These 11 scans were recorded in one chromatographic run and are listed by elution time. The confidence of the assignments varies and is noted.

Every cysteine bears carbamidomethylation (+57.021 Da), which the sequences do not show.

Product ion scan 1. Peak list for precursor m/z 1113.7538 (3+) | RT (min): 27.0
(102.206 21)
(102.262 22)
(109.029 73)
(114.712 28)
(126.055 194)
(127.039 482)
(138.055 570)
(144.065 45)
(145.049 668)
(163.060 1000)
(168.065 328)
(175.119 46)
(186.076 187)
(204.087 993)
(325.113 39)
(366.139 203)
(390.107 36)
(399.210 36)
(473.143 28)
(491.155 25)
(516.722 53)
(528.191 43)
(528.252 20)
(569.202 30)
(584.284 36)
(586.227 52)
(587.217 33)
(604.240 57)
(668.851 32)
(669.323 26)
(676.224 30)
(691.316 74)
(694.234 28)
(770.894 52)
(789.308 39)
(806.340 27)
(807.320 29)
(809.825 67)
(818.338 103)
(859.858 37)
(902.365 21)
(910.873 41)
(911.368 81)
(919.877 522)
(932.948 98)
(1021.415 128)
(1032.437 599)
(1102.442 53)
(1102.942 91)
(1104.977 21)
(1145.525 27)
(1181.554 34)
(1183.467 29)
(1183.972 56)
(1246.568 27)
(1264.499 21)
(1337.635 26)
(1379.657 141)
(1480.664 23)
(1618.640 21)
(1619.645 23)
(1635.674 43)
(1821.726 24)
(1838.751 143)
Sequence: CN[+1702.5813]DTIPEDYESHR selected as M+1 (0.90)
Modified residues: an N-glycan of composition HexNAc2Hex8 on N2
Calculated mass: 3337.2444 Da
Share of listed intensity explained: 58%
Peak annotations:
204.087  HexNAc
1032.437  y8
138.055  HexNAc fragment
919.877  Y1++
168.065  HexNAc-2H2O
366.139  HexHexNAc
186.076  HexNAc-H2O
1838.751  Y1
1021.415  Y2++
818.338  Y0++
1102.942  Y3++ 13C
691.316  y5
604.240  b5
1183.972  Y4++ 13C
516.722  y8++
1102.442  Y3++
586.227  b5-H2O
175.119  y1
144.065  HexNAc fragment
1635.674  Y0
528.191  Hex2HexNAc
789.308  y6-NH3
390.107  b3
399.210  y3
587.217  b5-NH3
1183.467  Y4++
473.143  b4-H2O
1145.525  y9
806.340  y6
1246.568  y10
491.155  b4
1264.499  Y5++
528.252  y4

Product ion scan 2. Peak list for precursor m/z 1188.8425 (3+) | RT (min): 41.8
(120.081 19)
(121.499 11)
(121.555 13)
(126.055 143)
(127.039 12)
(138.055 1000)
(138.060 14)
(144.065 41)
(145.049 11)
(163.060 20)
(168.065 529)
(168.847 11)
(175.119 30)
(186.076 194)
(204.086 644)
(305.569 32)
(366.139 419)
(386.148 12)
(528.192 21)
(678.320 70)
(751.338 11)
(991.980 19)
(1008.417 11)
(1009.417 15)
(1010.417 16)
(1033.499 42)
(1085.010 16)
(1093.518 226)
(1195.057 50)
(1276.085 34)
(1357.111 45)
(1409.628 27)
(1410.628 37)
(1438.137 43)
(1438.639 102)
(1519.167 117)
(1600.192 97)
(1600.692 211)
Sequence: no peptide assigned

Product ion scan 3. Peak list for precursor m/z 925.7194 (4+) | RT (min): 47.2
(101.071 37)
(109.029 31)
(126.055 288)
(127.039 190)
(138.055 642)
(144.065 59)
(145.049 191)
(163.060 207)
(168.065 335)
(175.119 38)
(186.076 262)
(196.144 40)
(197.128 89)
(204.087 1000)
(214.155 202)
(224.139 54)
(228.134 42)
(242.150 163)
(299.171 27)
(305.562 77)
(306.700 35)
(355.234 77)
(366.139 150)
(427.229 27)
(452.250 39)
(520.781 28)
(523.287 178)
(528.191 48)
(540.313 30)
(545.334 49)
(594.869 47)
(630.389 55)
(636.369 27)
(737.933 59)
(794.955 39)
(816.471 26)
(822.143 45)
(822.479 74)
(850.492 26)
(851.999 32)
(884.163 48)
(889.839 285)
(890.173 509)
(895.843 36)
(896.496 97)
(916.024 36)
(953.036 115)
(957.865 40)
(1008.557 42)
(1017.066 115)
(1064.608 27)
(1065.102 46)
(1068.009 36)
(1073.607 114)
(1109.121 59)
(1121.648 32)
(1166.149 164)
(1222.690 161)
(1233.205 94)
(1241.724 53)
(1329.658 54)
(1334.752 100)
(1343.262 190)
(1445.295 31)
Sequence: QLINALQINNTAVGHALVLPARR, glycosylated (about 1216 Da of glycan, composition uncertain), taking the precursor as the M+1 isotope peak (0.90)
Peak annotations:
204.087  HexNAc
138.055  HexNAc fragment
168.065  HexNAc-2H2O
186.076  HexNAc-H2O
214.155  a2
1343.262  Y1++
523.287  b5-NH3
242.150  b2
366.139  HexHexNAc
355.234  b3
737.933  y14++
144.065  HexNAc fragment
630.389  y12++
224.139  b2-H2O
1241.724  Y0++
545.334  y10++
528.191  Hex2HexNAc
594.869  y11++
1065.102  y20++ 13C
228.134  int IN
794.955  y15++
452.250  b4-NH3
175.119  y1
101.071  a1
895.843  Y1+++
306.700  y5++
540.313  b5
299.171  int INA
427.229  int NALQ
636.369  b6-NH3
1064.608  y20++

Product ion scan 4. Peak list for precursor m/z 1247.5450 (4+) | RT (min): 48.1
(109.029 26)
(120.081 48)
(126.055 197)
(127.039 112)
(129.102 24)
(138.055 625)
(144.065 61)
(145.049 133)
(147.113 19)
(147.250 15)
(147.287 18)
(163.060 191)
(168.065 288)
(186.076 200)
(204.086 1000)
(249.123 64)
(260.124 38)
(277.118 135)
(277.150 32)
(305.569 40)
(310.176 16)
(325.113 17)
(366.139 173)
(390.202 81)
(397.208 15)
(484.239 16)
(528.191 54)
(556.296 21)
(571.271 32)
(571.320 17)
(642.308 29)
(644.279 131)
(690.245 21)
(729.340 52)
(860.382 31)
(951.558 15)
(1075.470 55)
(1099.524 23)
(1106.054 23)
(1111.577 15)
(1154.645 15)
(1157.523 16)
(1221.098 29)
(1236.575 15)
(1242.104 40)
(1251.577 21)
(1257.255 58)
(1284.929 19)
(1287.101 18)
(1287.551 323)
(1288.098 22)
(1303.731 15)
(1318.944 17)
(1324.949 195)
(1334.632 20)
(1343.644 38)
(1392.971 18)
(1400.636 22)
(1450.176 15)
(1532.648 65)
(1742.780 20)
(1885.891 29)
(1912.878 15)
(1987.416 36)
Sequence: FELLGCELHGCSEPLGLKN[+1216.4229]NTIPDSQMSASSSYK selected as M+1 (0.90)
Modified residues: an N-glycan of composition HexNAc2Hex5 on N19
Calculated mass: 4985.1662 Da
Share of listed intensity explained: 75%
Protein's organism: Mus musculus
Peak annotations:
204.086  HexNAc
138.055  HexNAc fragment
1287.551  y12
168.065  HexNAc-2H2O
186.076  HexNAc-H2O
1324.949  Y1+++
366.139  HexHexNAc
277.118  b2
644.279  y12++
390.202  b3
1532.648  b13
249.123  a2
144.065  HexNAc fragment
1257.255  Y0+++
1075.470  y10
528.191  Hex2HexNAc
729.340  y7
120.081  F immonium
1242.104  b22++
571.271  y5
860.382  y8
642.308  y6
129.102  y1-H2O
1099.524  b9
1400.636  y13
1742.780  b15
147.113  y1
484.239  y4
310.176  y2
1912.878  b17
397.208  y3

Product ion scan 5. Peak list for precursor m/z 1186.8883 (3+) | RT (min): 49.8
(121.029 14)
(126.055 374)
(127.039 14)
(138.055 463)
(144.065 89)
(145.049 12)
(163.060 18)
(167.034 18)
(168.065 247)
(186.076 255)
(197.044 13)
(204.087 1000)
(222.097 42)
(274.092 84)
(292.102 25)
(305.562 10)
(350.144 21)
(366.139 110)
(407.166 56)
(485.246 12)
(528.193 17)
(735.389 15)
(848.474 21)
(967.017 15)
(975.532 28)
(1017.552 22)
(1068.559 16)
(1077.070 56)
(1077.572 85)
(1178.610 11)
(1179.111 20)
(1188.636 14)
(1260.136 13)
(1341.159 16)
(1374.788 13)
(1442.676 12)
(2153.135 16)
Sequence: NSFNISNLLVLHLSHNK carrying about 1607 Da of N-glycan of unsettled composition, taking the precursor as the M+2 isotope peak (0.90)
Peak annotations:
204.087  HexNAc
138.055  HexNAc fragment
186.076  HexNAc-H2O
168.065  HexNAc-2H2O
366.139  HexHexNAc
144.065  HexNAc fragment
1077.572  Y1++ 13C
1077.070  Y1++
975.532  Y0++
848.474  y7
1179.111  Y2++ 13C
528.193  Hex2HexNAc
2153.135  Y1
735.389  y6
1374.788  y12
485.246  y4
1178.610  Y2++

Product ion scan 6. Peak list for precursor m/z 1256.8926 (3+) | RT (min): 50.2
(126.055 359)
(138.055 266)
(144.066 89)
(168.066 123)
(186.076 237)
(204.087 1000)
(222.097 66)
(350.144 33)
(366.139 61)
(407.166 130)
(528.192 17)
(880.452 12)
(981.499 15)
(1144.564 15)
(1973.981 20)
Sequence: no reliable match

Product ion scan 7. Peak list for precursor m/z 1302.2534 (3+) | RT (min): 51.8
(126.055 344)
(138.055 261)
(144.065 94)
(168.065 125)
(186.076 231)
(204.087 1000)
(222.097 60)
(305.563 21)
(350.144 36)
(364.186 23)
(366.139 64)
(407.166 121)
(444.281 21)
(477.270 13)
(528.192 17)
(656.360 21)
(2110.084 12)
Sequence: unidentified

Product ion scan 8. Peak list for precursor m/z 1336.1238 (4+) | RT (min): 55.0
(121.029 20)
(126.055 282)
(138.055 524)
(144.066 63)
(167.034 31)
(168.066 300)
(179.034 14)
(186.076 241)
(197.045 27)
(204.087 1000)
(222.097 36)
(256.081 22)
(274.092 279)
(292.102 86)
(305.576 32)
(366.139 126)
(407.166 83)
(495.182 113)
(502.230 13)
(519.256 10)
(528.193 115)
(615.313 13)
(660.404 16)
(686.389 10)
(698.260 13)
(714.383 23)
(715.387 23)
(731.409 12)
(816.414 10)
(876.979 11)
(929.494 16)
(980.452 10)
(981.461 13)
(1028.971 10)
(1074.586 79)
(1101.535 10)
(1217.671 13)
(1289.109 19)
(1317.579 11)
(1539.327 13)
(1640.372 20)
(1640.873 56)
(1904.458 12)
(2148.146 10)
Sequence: no confident match

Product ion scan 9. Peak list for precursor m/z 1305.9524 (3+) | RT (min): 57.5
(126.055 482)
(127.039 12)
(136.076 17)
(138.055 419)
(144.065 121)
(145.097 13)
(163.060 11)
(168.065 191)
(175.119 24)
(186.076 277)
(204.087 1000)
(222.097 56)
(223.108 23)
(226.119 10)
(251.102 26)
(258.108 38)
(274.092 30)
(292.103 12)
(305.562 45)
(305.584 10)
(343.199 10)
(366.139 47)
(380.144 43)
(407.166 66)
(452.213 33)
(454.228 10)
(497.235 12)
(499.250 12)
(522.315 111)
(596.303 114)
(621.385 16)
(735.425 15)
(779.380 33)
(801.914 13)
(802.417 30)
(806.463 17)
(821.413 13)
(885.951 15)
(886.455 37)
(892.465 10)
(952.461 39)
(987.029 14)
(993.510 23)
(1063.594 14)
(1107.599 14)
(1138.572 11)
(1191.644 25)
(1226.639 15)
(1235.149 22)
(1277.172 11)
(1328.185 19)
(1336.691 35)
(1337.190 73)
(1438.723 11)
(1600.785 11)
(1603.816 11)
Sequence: LGLSFNSITVMENGSLANVPHLR plus an N-glycan near 1445 Da; its composition is open, taking the precursor as the M+2 isotope peak (0.90)
Peak annotations:
204.087  HexNAc
138.055  HexNAc fragment
186.076  HexNAc-H2O
168.065  HexNAc-2H2O
144.065  HexNAc fragment
522.315  y4
1337.190  Y1++ 13C
366.139  HexHexNAc
1336.691  Y1++
175.119  y1
1235.149  Y0++
806.463  y7
621.385  y5
735.425  y6
1063.594  y10

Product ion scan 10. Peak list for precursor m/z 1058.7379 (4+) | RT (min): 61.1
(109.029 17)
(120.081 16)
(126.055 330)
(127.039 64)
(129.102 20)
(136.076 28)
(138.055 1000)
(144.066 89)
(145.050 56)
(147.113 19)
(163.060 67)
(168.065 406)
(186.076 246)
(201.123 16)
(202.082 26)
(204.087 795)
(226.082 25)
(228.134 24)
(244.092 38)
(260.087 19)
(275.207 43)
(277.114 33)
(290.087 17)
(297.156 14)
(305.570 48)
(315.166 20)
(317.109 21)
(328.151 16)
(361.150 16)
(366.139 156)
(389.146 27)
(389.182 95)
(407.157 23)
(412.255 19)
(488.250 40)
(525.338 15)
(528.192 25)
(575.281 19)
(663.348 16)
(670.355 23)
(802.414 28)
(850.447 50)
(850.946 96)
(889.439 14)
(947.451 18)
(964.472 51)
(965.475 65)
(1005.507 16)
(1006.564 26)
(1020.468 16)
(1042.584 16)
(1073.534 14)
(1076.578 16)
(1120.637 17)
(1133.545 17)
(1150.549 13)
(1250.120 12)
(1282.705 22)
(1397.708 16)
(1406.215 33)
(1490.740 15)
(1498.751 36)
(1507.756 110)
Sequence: ENYAELLDDGFLKN[+1419.5022]ITAQICIDKK selected as M+1 (0.90)
Modified residues: an N-glycan of composition HexNAc3Hex5 on N14
Calculated mass: 4229.9183 Da
Share of listed intensity explained: 67%
Protein's organism: Mus musculus
Peak annotations:
138.055  HexNAc fragment
204.087  HexNAc
168.065  HexNAc-2H2O
186.076  HexNAc-H2O
366.139  HexHexNAc
1507.756  Y1++
144.066  HexNAc fragment
275.207  y2
244.092  b2
1406.215  Y0++
136.076  Y immonium
389.146  b3-H2O
528.192  Hex2HexNAc
226.082  b2-H2O
228.134  int NI
407.157  b3
129.102  y1-H2O
147.113  y1
1076.578  y9
1005.507  Y1+++
120.081  F immonium
663.348  y5

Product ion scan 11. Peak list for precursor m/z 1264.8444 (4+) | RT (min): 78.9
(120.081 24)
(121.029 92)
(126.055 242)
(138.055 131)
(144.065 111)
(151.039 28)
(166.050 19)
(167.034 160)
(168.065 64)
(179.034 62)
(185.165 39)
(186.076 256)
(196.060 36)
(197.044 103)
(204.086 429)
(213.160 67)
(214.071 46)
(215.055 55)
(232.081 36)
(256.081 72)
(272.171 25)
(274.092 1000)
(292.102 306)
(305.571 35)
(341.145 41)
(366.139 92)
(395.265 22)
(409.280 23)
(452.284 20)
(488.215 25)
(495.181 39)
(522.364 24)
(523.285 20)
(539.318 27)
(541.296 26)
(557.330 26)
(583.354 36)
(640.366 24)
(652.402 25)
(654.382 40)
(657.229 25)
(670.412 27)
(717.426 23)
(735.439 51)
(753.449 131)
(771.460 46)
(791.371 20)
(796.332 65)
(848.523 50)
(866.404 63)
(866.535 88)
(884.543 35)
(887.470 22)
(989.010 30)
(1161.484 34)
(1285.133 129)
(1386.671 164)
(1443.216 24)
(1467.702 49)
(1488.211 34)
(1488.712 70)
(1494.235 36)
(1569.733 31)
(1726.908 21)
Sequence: not identified

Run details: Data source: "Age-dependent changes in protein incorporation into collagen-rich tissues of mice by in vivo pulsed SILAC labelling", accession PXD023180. The sample under study is from Mus musculus. Bone/cartilage: DTT/IAA, 4 M GuHCl, trypsin; plasma and cryomilled skin: urea/SDS extraction, methanol/chloroform precipitation, trypsin; C18 SPE. Nano-LC (50 cm EASY-Spray, 60 min gradient) on Orbitrap Fusion Lumos or Q Exactive HF. Experimental condition: treatment: pulsed SILAC heavy lysine diet. Peptides were produced with trypsin as the protease. Peptides were fragmented with HCD.